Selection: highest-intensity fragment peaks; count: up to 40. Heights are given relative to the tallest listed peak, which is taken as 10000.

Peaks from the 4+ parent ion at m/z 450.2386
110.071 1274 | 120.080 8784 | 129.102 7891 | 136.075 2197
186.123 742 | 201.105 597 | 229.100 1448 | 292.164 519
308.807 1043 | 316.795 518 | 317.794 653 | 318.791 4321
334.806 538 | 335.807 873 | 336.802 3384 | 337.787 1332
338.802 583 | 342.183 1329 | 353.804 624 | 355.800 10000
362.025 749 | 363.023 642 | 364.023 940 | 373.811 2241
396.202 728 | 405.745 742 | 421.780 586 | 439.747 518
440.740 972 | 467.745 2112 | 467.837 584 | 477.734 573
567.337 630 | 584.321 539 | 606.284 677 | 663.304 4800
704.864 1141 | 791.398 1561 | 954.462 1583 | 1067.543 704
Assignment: FGGKPMIIYKGGTSREG, highly likely
Mods: none | Elemental formula: C80H128N22O23S | Precursor mass error: +0.5 ppm | Protein: Gelsolin (GSN, P06396) | Protein's organism: Homo sapiens | Residues the ladder does not order: F1-K4, P5-I7, G12-G17
Annotation: [(120.080, "immonium F"), (663.304, "y(7)"), (136.075, "immonium Y"), (954.462, "y(9)"), (791.398, "y(8)"), (342.183, "internal PMI"), (704.864, "y(13) 2+"), (396.202, "y(8) 2+"), (1067.543, "y(10)"), (606.284, "y(6)"), (477.734, "y(9) 2+")]

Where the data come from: Derived from Homo sapiens. Sample details: material: tumor tissue; clinical group: clear cell renal cell carcinoma; extract: HLA class II peptides (Tü39 and L243 immunoprecipitation). Enzyme: none (no digestion step). Instrument: LTQ Orbitrap (fragmentation by HCD).